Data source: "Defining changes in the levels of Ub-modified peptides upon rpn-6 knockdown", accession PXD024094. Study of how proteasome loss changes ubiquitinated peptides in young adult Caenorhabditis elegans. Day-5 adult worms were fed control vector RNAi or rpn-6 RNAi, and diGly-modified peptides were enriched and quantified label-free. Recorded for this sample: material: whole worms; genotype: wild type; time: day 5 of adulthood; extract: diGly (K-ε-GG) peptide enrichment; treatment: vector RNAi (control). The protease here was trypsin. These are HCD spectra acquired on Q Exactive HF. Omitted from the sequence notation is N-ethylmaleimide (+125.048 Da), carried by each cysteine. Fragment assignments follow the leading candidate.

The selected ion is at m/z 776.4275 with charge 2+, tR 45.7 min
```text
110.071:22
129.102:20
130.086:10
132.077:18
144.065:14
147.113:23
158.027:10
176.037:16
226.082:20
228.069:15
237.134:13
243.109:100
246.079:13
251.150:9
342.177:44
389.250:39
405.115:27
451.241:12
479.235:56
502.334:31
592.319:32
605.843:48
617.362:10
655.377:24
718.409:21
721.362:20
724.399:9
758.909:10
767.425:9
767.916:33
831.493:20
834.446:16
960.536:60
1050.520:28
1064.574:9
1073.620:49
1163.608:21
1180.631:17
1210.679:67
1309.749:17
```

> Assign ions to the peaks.
110.071 (Imm-H) | 129.102 (y1-18) | 130.086 (y1-17) | 147.113 (y1) | 226.082 (b2-17) | 237.134 (internal VH) | 243.109 (b2) | 251.150 (internal HI) | 342.177 (b3) | 389.250 (y2) | 451.241 (a4) | 479.235 (b4) | 502.334 (y3) | 592.319 (b5) | 605.843 (y9^2) | 617.362 (y4) | 655.377 (y10^2) | 718.409 (y5) | 721.362 (b6) | 767.425 (precursor-18^2) | 767.916 (precursor-17^2) | 831.493 (y6) | 834.446 (b7) | 960.536 (y7) | 1050.520 (b9) | 1073.620 (y8) | 1163.608 (b10) | 1210.679 (y9) | 1309.749 (y10)

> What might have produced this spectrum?
1) NQVHIEITDLK[GG]K (firm)

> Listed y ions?
y1, y2, y3, y4, y5, y6, y7, y8, y9 and y10.

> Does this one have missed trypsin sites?
No, none.

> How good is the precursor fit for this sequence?
Error in ppm: -0.8 (calculated m/z 776.4281).